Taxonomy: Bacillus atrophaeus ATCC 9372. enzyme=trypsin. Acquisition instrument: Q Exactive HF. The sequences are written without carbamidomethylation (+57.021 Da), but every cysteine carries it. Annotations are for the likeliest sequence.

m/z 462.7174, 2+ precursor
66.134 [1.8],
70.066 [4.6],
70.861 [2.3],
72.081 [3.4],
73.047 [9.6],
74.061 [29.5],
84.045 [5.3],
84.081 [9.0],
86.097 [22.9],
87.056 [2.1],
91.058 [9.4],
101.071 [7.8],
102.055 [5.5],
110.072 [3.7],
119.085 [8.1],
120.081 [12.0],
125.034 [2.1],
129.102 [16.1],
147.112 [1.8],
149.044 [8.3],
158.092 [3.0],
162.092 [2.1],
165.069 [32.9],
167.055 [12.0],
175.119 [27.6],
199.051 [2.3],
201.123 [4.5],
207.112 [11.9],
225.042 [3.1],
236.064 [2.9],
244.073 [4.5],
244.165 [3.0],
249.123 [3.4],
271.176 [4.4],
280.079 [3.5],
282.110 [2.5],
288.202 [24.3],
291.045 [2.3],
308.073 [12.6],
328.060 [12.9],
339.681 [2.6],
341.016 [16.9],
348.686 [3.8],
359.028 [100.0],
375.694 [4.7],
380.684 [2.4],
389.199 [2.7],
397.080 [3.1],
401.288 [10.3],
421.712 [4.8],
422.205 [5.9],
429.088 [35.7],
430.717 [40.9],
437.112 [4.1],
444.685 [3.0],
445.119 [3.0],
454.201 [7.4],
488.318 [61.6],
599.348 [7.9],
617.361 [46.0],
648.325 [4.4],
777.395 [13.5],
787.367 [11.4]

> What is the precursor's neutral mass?
Applying (m/z − 1.00728) × 2 yields 923.420 Da.

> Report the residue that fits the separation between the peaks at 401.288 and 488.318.
The spacing comes out at 87.030. That corresponds to serine (S), residue mass 87.032.

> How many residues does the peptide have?
It contains 7 residues.

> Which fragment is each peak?
- y1, 175.119
- y2, 288.202
- y3, 401.288
- y4, 488.318
- y5, 617.361
- y6, 777.395
- y6²⁺, 389.199
- b2, 308.073
- b3, 437.112
- y1-NH3, 158.092
- y2-NH3, 271.176
- y5-H2O, 599.348
- y6-NH3²⁺, 380.684
- b2-CH4SO, 244.073
- a2, 280.079
- precursor-CH4SO²⁺, 430.717
- precursor-NH3²⁺, 454.201
- Imm-E-H2O, 84.045
- Imm-L/I, 86.097
- Imm-E, 102.055

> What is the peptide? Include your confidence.
M[Oxidation]CESLLR [99%]

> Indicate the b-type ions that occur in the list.
b2 and b3.

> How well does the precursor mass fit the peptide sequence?
Theoretical m/z 462.7175; mass error -0.2 ppm.

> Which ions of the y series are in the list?
y1, y2, y3, y4, y5 and y6.

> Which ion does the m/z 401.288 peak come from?
m/z 401.288 = y3; the last 3 residues (LLR), charge 1+.